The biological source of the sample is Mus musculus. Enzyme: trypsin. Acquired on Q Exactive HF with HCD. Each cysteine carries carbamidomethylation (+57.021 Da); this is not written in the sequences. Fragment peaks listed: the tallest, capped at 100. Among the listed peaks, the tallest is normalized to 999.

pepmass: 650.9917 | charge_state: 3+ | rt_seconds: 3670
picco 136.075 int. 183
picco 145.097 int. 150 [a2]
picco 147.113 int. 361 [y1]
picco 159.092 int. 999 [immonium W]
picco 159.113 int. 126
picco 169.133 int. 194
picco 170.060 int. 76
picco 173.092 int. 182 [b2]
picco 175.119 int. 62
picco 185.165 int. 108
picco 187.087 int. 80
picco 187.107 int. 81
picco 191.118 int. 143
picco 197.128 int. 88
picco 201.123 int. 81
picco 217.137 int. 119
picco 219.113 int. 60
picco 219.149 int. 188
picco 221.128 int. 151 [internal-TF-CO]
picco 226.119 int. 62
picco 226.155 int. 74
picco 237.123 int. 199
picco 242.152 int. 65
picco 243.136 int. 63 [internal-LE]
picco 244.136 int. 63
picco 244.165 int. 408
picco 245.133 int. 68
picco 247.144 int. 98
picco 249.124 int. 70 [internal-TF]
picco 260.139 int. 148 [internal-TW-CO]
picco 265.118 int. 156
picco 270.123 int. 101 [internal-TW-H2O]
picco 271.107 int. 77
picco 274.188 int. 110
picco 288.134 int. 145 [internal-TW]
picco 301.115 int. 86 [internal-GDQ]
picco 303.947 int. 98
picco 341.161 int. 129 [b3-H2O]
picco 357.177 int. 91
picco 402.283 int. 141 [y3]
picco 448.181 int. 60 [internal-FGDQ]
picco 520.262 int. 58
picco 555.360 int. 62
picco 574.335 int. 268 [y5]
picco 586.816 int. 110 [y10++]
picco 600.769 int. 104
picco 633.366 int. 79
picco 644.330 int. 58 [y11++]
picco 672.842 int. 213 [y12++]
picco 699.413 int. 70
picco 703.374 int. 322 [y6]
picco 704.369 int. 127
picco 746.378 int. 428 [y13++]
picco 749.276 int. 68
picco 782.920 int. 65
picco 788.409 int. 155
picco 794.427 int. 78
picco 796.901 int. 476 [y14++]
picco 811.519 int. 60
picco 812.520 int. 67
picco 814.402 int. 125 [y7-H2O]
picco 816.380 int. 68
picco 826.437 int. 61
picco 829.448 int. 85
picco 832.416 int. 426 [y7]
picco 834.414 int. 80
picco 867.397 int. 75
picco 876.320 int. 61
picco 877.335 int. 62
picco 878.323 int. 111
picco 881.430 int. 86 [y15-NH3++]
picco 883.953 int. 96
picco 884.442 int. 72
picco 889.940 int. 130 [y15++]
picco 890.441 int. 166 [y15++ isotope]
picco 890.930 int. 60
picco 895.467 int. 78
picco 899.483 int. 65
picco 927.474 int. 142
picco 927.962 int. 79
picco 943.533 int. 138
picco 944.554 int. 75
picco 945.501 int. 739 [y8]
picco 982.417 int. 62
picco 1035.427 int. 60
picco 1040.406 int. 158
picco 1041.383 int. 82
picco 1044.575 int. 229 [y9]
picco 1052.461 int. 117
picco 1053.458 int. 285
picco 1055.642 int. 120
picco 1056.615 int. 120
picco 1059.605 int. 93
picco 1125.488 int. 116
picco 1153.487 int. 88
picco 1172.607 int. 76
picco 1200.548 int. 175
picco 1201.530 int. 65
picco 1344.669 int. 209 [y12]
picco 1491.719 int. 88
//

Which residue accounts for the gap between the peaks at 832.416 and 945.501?
Gap 113.085: leucine or isoleucine (L/I), residue mass 113.084.

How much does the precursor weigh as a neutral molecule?
Neutral mass = 3 × (m/z − 1.00728) = 1949.953 Da.

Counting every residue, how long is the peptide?
Number of residues: 17.

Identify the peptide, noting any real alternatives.
ATWTFGDQVLEEGDRVK (0.99)

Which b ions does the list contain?
b2.